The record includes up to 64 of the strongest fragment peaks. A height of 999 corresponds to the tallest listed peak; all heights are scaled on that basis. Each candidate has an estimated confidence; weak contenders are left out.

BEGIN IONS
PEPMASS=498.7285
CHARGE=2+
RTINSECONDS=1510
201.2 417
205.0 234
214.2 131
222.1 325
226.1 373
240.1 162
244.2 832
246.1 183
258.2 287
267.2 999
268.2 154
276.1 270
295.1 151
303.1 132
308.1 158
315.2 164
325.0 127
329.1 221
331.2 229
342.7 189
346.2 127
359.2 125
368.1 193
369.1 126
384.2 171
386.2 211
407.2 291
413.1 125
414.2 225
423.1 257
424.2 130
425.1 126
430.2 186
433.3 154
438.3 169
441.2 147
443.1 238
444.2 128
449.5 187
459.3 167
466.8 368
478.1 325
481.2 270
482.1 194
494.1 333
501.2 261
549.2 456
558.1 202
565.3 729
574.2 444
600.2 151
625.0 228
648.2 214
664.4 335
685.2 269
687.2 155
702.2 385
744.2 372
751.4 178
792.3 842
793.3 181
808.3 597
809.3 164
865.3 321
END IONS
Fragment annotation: {"y2": 276.1, "y3": 423.1, "y4": 494.1, "y5": 565.3, "y6": 664.4, "y7": 751.4, "y8": 808.3, "b3": 246.1, "b7": 574.2, "b4-H2O": 315.2, "b5-H2O": 414.2, "y8 isotope": 809.3}
Proposed peptide: GMGSVAAM(+15.99)EK
Probability: 0.80
Other candidates: GM(+15.99)GSVAAMEK (confidence 0.15)
The site of the modification is ambiguous.
From protein: Inosine-5'-monophosphate dehydrogenase (guaB, P21879) | Organism: Bacillus subtilis

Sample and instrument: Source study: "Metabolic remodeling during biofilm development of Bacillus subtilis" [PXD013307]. Sample origin: Bacillus subtilis subsp. subtilis NCIB 3610 = ATCC 6051 = DSM 10. Conditions of this sample: strain: NCIB 3610; material: pellicle biofilm cells; time: 28 h. The sample was digested using trypsin. Spectra were acquired by HCD fragmentation. Fragment m/z values are accurate only to about 0.5.